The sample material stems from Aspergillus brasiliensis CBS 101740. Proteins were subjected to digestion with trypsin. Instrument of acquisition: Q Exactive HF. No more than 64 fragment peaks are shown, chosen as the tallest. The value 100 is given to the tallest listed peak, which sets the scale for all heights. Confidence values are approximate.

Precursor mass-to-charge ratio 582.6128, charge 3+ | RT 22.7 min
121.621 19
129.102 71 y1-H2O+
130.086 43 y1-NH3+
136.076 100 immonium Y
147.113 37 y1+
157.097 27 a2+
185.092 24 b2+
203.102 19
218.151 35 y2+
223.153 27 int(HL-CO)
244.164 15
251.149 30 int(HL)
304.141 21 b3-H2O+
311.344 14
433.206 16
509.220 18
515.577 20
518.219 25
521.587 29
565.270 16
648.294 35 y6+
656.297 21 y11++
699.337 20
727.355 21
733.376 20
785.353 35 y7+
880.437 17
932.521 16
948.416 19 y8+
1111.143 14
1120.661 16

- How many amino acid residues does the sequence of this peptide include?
  Residue count: 15.

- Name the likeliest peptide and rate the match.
  SPHLSLYYHDNSNAK - high, 99%

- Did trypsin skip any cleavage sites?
  Zero missed sites.

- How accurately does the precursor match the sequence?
  The computed m/z is 582.6129; the error is therefore -0.2 ppm.